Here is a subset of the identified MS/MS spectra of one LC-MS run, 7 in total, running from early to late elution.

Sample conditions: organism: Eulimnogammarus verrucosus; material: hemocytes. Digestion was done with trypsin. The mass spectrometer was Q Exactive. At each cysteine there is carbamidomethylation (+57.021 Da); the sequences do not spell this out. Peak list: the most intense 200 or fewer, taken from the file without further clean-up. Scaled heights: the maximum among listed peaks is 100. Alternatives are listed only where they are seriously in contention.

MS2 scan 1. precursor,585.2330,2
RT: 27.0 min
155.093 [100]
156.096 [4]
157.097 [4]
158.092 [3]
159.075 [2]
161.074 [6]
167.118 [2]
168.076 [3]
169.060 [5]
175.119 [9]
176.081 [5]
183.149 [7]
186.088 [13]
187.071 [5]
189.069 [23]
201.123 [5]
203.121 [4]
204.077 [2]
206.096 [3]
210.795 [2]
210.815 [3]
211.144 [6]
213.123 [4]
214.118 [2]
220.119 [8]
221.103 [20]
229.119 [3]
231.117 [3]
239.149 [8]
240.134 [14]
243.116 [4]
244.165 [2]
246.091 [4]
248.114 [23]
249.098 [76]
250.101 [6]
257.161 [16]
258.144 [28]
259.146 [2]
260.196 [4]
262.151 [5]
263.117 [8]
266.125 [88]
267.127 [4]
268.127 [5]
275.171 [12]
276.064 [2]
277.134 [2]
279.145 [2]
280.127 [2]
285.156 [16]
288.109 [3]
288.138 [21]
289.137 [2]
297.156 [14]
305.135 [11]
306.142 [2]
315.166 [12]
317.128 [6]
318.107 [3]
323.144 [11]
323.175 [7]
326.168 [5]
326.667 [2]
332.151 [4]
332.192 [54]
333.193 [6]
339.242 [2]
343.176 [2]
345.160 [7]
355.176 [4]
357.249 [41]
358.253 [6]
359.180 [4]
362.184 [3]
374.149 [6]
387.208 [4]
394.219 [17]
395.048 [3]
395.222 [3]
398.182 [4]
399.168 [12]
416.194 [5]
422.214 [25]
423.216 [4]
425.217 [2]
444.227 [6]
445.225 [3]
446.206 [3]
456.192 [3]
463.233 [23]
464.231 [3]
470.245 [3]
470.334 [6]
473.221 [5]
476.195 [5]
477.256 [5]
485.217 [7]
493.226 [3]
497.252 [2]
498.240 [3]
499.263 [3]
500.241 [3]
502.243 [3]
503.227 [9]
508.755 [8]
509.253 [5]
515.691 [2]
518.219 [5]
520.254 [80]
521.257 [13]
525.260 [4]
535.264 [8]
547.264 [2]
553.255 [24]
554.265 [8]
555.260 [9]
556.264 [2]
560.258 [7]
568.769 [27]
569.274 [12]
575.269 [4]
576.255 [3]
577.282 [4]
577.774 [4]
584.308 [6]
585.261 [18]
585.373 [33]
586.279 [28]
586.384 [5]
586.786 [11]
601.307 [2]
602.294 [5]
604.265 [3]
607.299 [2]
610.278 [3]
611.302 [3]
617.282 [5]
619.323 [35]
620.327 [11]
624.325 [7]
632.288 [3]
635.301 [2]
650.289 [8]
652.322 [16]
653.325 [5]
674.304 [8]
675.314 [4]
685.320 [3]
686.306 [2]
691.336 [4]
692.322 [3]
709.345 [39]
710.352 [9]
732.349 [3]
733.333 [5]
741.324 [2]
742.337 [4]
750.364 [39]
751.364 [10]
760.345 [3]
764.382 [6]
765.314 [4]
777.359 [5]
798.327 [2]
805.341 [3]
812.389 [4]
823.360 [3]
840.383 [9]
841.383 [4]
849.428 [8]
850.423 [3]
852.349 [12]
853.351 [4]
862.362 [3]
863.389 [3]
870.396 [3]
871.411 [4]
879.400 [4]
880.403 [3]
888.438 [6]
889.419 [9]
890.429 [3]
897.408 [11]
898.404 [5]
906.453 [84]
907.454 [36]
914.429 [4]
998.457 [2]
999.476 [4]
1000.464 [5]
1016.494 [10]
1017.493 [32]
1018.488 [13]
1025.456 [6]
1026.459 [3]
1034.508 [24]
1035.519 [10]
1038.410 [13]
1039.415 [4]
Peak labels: 175.119 (y1 +R) | 262.151 (y2 +S) | 535.264 (y4 +CI) | 650.289 (y5 +D) | 765.314 (y6 +D) | 852.349 (y7 +S) | 1038.410 (y9 +GE) | 189.069 (b2 +MG) | 318.107 (b3 +E) | 158.092 (y1-NH3) | 632.288 (y5-H2O) | 161.074 (a2) | 853.351 (y7 iso1) | 1039.415 (y9 iso1)
Assignment: MGESDDCISR - 90%
Formula: C43H72N14O20S2
Precursor error: +2.2 ppm
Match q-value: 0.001
Residues the ladder does not order: C7-I8

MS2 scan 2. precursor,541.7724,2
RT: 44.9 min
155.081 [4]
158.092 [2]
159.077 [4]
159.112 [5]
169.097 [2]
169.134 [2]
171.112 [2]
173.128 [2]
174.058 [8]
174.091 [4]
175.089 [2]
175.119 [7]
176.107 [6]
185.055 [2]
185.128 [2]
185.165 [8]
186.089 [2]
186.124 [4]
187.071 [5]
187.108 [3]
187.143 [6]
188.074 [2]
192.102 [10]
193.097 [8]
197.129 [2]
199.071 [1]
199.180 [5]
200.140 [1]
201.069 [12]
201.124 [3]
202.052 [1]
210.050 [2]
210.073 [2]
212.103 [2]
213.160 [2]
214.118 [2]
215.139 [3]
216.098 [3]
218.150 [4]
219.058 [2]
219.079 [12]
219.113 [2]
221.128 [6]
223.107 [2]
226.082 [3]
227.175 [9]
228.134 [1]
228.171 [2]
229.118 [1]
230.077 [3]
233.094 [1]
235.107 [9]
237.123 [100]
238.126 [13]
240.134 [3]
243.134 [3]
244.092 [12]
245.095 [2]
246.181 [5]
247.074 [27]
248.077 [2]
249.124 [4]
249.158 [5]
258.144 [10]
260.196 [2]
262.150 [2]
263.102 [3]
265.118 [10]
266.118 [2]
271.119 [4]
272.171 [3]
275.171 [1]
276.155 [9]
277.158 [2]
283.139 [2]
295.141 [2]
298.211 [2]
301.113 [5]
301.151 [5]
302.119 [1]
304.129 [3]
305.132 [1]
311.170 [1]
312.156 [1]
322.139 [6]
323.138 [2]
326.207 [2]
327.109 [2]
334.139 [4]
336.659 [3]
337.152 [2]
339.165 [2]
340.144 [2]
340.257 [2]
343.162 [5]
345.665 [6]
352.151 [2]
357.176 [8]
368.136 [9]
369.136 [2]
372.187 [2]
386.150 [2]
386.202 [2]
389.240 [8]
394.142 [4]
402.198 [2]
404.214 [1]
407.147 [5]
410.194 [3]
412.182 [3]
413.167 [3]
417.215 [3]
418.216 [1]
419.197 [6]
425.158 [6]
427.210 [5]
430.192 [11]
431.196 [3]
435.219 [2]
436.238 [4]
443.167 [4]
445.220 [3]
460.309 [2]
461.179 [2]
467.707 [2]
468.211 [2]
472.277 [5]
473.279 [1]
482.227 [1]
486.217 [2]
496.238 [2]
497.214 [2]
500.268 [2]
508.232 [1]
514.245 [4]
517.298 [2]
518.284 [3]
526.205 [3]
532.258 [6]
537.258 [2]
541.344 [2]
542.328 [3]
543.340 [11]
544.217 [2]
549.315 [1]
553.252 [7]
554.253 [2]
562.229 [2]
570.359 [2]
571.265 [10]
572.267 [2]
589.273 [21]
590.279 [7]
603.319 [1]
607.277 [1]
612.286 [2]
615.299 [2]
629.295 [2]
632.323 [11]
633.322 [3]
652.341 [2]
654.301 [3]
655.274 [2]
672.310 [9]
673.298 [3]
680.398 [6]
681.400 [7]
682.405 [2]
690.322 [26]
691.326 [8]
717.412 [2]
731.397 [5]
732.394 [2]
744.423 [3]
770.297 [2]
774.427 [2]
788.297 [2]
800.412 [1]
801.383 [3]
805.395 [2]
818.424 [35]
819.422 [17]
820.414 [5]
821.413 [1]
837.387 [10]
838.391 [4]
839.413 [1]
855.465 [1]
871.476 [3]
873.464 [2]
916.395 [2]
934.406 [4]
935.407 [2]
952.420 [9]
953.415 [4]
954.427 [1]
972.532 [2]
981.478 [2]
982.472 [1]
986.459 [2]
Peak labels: 276.155 (y2 +EK) | 389.240 (y3 +L) | 518.284 (y4 +E) | 632.323 (y5 +N) | 731.397 (y6 +V) | 818.424 (y7 +S) | 981.478 (y8 +Y) | 265.118 (b2 +TY) | 352.151 (b3 +S) | 258.144 (y2-H2O) | 500.268 (y4-H2O) | 615.299 (y5-NH3) | 800.412 (y7-H2O) | 334.139 (b3-H2O) | 237.123 (a2) | 283.139 (int. SVN-H2O) | 301.151 (int. SVN) | 339.165 (int. NEL-H2O) | 343.162 (int. VNE) | 357.176 (int. NEL) | 430.192 (int. SVNE) | 486.217 (int. NELE) | 238.126 (a2 iso1) | 266.118 (b2 iso1) | 277.158 (y2 iso1) | 431.196 (int. SVNE iso1) | 633.322 (y5 iso1) | 732.394 (y6 iso1) | 819.422 (y7 iso1) | 982.472 (y8 iso1)
Assignment: TYSVNELEK - 99%
Formula: C47H75N11O18
Precursor error: +1.0 ppm
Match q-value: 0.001
Residues the ladder does not order: E8-K9

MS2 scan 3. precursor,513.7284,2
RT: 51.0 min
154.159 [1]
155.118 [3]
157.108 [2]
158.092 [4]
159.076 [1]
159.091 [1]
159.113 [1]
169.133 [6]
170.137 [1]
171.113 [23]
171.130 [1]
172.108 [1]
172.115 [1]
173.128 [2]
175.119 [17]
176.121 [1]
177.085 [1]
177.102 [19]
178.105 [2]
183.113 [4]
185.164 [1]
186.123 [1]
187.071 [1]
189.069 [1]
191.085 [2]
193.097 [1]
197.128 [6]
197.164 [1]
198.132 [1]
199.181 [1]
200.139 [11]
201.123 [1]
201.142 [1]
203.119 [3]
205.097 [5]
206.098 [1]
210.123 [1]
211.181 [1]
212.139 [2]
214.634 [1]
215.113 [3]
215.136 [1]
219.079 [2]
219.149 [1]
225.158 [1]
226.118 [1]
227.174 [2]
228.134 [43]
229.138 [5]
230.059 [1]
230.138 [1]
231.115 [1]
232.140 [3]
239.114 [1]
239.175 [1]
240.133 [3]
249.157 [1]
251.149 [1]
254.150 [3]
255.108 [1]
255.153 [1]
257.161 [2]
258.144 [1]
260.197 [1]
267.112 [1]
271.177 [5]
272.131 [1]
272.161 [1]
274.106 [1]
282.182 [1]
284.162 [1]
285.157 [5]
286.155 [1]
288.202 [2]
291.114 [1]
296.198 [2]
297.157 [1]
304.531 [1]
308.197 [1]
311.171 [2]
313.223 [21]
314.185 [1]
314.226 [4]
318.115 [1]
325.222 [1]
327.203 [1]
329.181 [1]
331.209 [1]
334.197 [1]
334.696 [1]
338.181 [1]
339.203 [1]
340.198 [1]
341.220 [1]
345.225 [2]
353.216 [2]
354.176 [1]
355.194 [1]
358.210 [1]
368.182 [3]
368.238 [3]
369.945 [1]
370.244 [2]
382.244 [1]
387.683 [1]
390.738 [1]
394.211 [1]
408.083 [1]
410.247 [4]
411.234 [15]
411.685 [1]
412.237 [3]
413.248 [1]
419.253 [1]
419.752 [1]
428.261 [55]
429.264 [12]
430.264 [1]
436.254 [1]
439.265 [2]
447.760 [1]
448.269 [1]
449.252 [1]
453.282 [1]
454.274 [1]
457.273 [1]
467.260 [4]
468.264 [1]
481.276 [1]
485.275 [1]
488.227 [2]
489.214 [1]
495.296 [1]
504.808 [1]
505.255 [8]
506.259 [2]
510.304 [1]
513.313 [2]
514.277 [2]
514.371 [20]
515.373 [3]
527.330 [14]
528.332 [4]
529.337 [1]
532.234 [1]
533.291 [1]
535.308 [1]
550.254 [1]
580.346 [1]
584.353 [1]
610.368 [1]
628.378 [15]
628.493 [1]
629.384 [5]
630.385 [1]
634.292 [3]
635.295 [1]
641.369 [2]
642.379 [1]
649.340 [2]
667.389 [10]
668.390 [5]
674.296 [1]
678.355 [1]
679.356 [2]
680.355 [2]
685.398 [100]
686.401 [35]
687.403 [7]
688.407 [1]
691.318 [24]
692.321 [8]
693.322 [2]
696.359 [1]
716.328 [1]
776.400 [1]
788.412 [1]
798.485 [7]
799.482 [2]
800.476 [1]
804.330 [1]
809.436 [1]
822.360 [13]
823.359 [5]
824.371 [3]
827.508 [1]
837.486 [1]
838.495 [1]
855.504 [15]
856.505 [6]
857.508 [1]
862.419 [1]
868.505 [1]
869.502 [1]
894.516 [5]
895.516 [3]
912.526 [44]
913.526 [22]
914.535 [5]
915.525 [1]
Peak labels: 175.119 (y1 +R) | 288.202 (y2 +L) | 345.225 (y3 +G) | 505.255 (y4 +C) | 634.292 (y5 +E) | 691.318 (y6 +G) | 822.360 (y7 +M) | 411.685 (y7^2) | 205.097 (b2 +GF) | 157.108 (y1-H2O) | 158.092 (y1-NH3) | 271.177 (y2-NH3) | 488.227 (y4-NH3) | 674.296 (y6-NH3) | 177.102 (a2) | 176.121 (y1 iso1) | 178.105 (a2 iso1) | 206.098 (b2 iso1) | 506.259 (y4 iso1) | 635.295 (y5 iso1) | 692.321 (y6 iso1) | 693.322 (y6 iso2) | 823.359 (y7 iso1)
Assignment: GFMGECGLR - 99%
Formula: C42H67N13O13S2
Precursor error: -0.0 ppm
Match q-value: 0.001
Residues the ladder does not order: G1-F2

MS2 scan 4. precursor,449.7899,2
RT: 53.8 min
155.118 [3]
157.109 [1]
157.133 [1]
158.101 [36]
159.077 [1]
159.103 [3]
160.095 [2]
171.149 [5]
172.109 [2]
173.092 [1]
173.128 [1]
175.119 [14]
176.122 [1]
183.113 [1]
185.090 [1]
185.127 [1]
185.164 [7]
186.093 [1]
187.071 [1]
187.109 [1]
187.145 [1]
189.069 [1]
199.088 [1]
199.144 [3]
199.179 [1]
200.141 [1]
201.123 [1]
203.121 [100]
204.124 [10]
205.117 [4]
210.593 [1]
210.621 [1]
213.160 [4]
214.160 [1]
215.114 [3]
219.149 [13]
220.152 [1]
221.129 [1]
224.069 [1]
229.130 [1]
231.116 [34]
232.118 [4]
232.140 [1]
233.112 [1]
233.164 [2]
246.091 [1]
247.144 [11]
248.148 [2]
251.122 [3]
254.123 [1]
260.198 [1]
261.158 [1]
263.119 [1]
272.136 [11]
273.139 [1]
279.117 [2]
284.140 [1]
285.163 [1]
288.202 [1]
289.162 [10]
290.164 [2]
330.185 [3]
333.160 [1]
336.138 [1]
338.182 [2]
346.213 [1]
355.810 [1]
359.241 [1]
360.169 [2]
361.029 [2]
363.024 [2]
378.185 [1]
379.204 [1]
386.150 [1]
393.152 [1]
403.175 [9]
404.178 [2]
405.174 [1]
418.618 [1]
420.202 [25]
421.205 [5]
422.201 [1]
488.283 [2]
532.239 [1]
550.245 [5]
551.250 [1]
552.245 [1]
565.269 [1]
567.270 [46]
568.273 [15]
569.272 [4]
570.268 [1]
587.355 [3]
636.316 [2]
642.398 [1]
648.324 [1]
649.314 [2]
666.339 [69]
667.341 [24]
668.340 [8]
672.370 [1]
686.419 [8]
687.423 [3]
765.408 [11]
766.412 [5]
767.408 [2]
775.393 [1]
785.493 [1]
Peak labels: 175.119 (y1 +R) | 288.202 (y2 +L) | 359.241 (y3 +A) | 488.283 (y4 +E) | 587.355 (y5 +V) | 686.419 (y6 +V) | 785.493 (y7 +V) | 213.160 (b2 +IV) | 157.109 (y1-H2O) | 185.164 (a2) | 176.122 (y1 iso1) | 214.160 (b2 iso1) | 687.423 (y6 iso1)
Assignment: IVVVEALR - 90%
Formula: C41H75N11O11
Precursor error: +0.6 ppm
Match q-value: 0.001
Residues the ladder does not order: none

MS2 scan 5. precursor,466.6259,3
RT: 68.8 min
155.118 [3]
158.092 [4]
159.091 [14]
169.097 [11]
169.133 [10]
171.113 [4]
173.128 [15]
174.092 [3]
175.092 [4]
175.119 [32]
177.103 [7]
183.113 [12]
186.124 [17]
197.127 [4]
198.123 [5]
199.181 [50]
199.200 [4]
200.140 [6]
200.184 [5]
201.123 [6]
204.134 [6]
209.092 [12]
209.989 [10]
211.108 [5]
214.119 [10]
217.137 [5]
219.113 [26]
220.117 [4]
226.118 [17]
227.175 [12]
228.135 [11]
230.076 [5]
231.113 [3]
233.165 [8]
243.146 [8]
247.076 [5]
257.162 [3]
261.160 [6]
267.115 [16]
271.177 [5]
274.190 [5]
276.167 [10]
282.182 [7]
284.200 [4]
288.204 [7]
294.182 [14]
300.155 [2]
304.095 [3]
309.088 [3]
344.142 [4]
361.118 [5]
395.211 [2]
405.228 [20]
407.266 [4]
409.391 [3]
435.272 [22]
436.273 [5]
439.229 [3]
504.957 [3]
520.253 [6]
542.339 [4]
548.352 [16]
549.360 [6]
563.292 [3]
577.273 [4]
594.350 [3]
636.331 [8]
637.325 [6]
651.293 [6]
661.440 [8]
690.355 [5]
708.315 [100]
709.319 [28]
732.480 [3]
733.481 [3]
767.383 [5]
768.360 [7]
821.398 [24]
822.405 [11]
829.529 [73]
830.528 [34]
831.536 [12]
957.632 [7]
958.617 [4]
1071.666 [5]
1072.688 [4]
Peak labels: 175.119 (y1 +R) | 288.204 (y2 +I) | 435.272 (y3 +F) | 548.352 (y4 +I) | 661.440 (y5 +I) | 732.480 (y6 +A) | 829.529 (y7 +P) | 957.632 (y8 +K) | 1071.666 (y9 +N) | 228.135 (b2 +IN) | 158.092 (y1-NH3) | 271.177 (y2-NH3) | 211.108 (b2-NH3) | 276.167 (b5-H2O^2) | 200.140 (a2) | 282.182 (int. PAI) | 436.273 (y3 iso1) | 549.360 (y4 iso1) | 733.481 (y6 iso1) | 830.528 (y7 iso1) | 831.536 (y7 iso2)
Assignment: INVNKPAIIFIR - 99%
Formula: C66H112N18O15
Precursor error: +0.3 ppm
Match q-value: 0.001
Residues the ladder does not order: I1-N2

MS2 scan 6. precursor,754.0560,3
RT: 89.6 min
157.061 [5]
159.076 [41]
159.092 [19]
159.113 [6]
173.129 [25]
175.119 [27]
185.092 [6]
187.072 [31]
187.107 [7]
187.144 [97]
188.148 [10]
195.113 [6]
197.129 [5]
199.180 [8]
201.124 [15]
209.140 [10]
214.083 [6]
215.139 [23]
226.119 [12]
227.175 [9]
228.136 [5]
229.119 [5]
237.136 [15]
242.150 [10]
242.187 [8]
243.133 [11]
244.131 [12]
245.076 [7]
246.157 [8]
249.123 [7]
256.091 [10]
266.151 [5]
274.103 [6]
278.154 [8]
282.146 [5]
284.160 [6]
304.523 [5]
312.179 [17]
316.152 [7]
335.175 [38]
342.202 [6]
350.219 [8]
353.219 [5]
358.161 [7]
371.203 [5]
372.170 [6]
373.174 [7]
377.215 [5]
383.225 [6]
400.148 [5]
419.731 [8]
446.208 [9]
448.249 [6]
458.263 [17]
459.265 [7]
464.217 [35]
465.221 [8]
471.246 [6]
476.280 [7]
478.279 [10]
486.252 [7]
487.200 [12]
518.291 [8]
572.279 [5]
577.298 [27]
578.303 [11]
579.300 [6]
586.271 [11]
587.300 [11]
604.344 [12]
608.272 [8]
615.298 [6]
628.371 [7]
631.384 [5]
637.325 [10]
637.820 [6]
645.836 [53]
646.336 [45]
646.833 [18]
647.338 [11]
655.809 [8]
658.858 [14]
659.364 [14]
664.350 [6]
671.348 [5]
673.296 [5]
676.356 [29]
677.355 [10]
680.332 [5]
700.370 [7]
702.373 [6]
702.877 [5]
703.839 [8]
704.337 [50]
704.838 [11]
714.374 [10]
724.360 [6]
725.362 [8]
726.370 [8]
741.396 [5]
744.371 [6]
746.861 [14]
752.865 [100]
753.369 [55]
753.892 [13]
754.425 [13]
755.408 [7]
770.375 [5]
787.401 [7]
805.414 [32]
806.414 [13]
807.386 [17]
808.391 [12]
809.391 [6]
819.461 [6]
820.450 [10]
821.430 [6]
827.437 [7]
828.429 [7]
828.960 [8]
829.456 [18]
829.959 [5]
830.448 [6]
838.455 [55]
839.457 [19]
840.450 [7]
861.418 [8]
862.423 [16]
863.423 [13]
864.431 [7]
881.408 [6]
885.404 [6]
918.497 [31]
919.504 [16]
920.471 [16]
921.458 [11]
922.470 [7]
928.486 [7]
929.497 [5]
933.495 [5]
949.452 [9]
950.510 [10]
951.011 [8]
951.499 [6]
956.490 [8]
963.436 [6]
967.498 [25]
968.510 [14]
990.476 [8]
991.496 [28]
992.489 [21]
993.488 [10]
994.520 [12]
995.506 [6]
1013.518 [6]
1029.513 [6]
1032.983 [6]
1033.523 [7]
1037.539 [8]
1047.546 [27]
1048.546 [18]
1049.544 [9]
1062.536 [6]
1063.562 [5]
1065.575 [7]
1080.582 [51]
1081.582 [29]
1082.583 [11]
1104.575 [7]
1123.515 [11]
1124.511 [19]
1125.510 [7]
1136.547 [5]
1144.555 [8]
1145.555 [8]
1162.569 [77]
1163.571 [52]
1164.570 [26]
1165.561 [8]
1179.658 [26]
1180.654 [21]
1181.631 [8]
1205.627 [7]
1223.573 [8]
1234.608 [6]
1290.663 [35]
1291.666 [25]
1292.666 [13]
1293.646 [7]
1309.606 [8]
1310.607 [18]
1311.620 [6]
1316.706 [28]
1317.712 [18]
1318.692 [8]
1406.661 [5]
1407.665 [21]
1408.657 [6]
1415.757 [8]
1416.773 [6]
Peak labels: 175.119 (y1 +R) | 377.215 (y3 +TT) | 476.280 (y4 +V) | 604.344 (y5 +Q) | 741.396 (y6 +H) | 371.203 (y6^2) | 838.455 (y7 +P) | 419.731 (y7^2) | 967.498 (y8 +E) | 1080.582 (y9 +I) | 828.960 (y15^2) | 950.510 (y17^2 +GW) | 1037.539 (y19^2 +SS) | 187.072 (b2 +DA) | 274.103 (b3 +S) | 1293.646 (b13) | 820.450 (y7-H2O) | 821.430 (y7-NH3) | 1063.562 (y9-NH3) | 256.091 (b3-H2O) | 400.148 (b5-H2O) | 1162.569 (b12-H2O) | 159.076 (a2) | 228.136 (int. GAV) | 350.219 (int. VHI) | 372.170 (int. GWGA) | 159.092 (immonium W) | 839.457 (y7 iso1) | 951.011 (y17^2 iso1) | 968.510 (y8 iso1) | 1081.582 (y9 iso1) | 1082.583 (y9 iso2) | 1163.571 (b12-H2O iso1) | 1164.570 (b12-H2O iso2)
Assignment: DASSGWGAVVHIIEPHQVTTR - 90%
Formula: C99H154N30O31
Precursor error: +2.9 ppm
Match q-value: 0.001
Residues the ladder does not order: D1-A2, G5-W6, G7-I12

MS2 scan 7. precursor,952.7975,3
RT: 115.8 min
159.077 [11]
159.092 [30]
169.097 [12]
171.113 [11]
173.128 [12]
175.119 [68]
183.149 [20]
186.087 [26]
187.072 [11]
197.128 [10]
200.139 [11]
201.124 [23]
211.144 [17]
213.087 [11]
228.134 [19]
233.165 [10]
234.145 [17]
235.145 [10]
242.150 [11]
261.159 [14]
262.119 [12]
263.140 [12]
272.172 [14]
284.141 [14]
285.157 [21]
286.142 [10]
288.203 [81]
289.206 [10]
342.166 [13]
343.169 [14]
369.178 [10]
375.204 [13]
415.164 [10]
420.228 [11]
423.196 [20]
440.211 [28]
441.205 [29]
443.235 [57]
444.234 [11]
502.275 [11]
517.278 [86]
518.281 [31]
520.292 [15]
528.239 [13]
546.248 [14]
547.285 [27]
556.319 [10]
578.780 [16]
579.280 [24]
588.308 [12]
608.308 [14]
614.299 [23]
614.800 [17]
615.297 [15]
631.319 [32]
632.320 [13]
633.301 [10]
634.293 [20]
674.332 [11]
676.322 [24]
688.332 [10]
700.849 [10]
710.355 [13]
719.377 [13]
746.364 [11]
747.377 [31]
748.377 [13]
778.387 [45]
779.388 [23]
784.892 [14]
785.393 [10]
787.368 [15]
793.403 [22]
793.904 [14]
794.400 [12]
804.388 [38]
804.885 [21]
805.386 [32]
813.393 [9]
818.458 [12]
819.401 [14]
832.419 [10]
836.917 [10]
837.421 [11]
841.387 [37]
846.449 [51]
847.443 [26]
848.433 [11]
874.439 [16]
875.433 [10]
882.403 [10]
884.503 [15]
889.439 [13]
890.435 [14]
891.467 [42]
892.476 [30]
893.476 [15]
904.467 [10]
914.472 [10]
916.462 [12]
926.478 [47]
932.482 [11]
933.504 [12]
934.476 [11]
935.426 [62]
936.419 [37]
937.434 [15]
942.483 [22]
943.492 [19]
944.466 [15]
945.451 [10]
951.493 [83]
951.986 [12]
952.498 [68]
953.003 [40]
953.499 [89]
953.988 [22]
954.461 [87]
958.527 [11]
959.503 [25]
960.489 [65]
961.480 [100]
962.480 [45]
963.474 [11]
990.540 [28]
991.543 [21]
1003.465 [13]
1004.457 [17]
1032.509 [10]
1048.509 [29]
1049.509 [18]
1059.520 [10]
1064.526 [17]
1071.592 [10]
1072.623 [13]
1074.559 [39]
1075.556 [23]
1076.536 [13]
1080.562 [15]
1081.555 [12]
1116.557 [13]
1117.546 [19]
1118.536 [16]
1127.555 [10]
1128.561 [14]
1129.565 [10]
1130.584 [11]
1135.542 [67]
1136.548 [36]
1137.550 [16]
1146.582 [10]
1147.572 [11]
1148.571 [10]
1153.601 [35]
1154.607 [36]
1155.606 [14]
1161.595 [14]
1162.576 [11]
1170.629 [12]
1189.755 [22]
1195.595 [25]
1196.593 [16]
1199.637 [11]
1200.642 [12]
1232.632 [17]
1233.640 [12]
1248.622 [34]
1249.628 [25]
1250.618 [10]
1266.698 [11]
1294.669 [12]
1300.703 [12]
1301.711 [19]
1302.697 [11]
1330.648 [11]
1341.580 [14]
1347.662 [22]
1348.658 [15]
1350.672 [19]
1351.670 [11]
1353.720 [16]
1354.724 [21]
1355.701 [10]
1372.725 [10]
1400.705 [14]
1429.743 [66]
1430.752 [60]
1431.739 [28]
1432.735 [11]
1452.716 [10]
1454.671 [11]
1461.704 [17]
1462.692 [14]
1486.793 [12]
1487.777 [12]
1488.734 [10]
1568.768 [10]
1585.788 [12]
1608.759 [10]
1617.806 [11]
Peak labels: 175.119 (y1 +R) | 288.203 (y2 +L) | 547.285 (y5 +SGD) | 676.322 (y6 +E) | 804.388 (y7 +Q) | 935.426 (y8 +M) | 1048.509 (y9 +L) | 1135.542 (y10 +S) | 1248.622 (y11 +L) | 343.169 (b3 +RAD) | 634.293 (b5 +YQ) | 747.377 (b6 +L) | 846.449 (b7 +V) | 961.480 (b8 +D) | 1074.559 (b9 +I) | 1161.595 (b10 +S) | 1232.632 (b11 +A) | 1347.662 (b12 +D) | 674.332 (b12^2) | 1461.704 (b13 +N) | 1608.759 (b14 +F) | 787.368 (y7-NH3) | 1117.546 (y10-H2O) | 746.364 (y13-H2O^2) | 608.308 (b11-NH3^2) | 1330.648 (b12-NH3) | 818.458 (a7) | 286.142 (int. GDL) | 375.204 (int. NFL) | 289.206 (y2 iso1) | 748.377 (b6 iso1) | 805.386 (y7 iso1) | 962.480 (b8 iso1) | 1049.509 (y9 iso1) | 1075.556 (b9 iso1) | 1136.548 (y10 iso1) | 1137.550 (y10 iso2) | 1233.640 (b11 iso1) | 1249.628 (y11 iso1) | 1348.658 (b12 iso1)
Assignment: RADYQLVDISADNFLSLMQESGDLR - 99%
Formula: C122H194N34O43S
Precursor error: -1.9 ppm
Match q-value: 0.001
Residues the ladder does not order: R1-D3, Y4-Q5, S21-D23